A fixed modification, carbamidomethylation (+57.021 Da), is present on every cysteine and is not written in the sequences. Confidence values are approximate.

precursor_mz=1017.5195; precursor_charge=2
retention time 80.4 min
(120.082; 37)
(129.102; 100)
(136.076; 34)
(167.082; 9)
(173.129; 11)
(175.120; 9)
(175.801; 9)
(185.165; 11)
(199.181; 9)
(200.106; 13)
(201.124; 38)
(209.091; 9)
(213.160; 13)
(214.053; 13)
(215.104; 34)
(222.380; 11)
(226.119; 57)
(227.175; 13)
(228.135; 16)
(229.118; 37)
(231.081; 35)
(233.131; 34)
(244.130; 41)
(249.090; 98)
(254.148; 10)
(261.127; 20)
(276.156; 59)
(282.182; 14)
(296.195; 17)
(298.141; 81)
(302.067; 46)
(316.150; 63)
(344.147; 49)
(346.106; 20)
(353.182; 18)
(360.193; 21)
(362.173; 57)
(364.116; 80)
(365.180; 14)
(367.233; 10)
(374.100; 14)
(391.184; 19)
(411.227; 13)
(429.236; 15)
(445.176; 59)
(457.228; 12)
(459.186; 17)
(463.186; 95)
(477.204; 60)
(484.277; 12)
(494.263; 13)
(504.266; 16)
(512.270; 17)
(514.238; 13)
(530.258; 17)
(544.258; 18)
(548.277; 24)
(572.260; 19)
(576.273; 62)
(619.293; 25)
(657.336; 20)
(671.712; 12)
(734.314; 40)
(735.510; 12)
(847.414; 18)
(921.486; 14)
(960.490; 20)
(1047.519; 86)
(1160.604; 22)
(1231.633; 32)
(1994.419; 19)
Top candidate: VDTM(+15.99)IVQAISLLDDLDKE (prob. 99%)
Molecular formula: C87H148N20O33S | Calculated mass: 2033.0238 Da | Mass error: +0.3 ppm | Cleavages seen: 14 of 17 | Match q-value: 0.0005 | Protein: Nucleolar protein 58 (Nop58, Q6DFW4) | Species: Mus musculus | Measured neutral mass: 2033.024 Da | Order taken from the database: V1-D2, V6-Q7, K17-E18
Identified fragments: 463.186 [b4], 1047.519 [y9], 298.141 [b3-H2O], 364.116 [DTM(+15.99) internal], 316.150 [b3], 576.273 [b5], 477.204 [DTM(+15.99)I internal], 445.176 [b4-H2O], 276.156 [y2], 362.173 [TM(+15.99)I internal], 344.147 [LDD internal], 734.314 [y6], 215.104 [b2], 1231.633 [y11], 619.293 [y5], 548.277 [a5], 1160.604 [y10], 360.193 [M(+15.99)IV internal], 960.490 [y8], 346.106 [DTM(+15.99)-H2O internal], 391.184 [y3], 847.414 [y7], 512.270 [b5-CH4SO], 504.266 [y4], 429.236 [SLLD internal], 457.228 [LLDD internal]

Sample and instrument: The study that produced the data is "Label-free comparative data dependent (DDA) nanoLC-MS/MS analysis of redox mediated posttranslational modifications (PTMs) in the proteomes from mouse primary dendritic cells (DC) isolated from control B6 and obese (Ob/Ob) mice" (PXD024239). Species of origin: Mus musculus. The proteins had been digested by trypsin. The experiment used Q Exactive HF as its mass spectrometer.